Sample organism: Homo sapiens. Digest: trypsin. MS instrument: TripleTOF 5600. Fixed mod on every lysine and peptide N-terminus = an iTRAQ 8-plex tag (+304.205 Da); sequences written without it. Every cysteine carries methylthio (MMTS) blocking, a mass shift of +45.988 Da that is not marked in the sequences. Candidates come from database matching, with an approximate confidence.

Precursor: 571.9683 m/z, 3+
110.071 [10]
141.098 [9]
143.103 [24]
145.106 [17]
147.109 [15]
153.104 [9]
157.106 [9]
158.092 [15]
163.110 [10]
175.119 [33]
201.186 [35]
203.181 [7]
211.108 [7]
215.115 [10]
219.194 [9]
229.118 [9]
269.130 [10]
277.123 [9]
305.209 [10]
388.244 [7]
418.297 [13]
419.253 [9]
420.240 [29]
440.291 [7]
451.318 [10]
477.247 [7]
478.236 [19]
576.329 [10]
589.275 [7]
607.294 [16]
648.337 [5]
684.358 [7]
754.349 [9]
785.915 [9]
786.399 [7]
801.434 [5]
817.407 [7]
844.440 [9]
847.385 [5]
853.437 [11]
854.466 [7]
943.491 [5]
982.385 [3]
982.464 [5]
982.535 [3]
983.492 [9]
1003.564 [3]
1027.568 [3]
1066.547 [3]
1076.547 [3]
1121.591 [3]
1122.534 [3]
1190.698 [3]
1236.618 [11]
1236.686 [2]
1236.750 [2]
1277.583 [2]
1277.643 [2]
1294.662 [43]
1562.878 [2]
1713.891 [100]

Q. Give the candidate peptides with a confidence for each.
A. {"DGVREVFEMATR": 0.99}

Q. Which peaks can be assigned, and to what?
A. {"y1": 175.119, "y4": 478.236, "y5": 607.294, "y6": 754.349, "y7": 853.437, "y8": 982.464, "y11": 1294.662, "b1": 420.240, "b3": 576.329, "b9²⁺": 684.358, "y1-NH3": 158.092, "y5-H2O": 589.275, "y11-NH3": 1277.643, "b5-NH3": 844.440, "p": 1713.891}

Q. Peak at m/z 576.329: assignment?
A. Peak at m/z 576.329, assigned b3: the first 3 residues (DGV), charge 1+.

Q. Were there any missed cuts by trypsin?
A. n = 1; after R4.

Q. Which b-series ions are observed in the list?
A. b1, b3 and b9.

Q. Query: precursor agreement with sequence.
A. The m/z should be 571.9680 in theory, so the error is +0.5 ppm.